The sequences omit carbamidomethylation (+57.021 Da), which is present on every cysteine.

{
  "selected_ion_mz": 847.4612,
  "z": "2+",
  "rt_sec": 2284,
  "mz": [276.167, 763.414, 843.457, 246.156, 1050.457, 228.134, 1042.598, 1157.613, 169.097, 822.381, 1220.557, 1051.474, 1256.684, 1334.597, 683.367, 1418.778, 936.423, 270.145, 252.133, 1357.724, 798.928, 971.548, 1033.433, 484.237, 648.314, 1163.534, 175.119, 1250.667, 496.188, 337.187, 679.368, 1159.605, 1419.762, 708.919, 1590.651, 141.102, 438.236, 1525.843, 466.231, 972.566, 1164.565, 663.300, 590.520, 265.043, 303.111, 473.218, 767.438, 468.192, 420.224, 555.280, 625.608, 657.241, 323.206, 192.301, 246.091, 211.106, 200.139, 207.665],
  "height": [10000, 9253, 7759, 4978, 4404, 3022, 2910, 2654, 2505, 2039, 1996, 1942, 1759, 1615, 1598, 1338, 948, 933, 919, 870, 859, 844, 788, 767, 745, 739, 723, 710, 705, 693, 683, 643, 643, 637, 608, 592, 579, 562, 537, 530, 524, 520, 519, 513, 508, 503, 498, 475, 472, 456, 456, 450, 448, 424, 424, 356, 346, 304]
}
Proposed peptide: PAPATVDAKPELLDTR
Conf.: 99%
Mods: none
Intensity explained: 55%
Bonds covered: 10 of 15
Protein: THAP domain-containing protein 8 (THAP8, Q8NA92)
Residues: 255-270
Protein's organism: Homo sapiens
Order not shown by the fragments: P3-A4, P10-D14
Labelled peaks:
141.102	a2
169.097	b2
175.119	y1
200.139	AK internal
252.133	PAT-H2O internal
270.145	PAT internal
276.167	y2
337.187	b4
420.224	b5-H2O
438.236	b5
484.237	PATVD internal
555.280	PATVDA internal
679.368	y12(2+)
763.414	y14(2+)
798.928	y15(2+)
843.457	y7
971.548	y8
1042.598	y9
1157.613	y10
1256.684	y11
1357.724	y12

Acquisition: Sample species: Homo sapiens. The fragments were produced by HCD.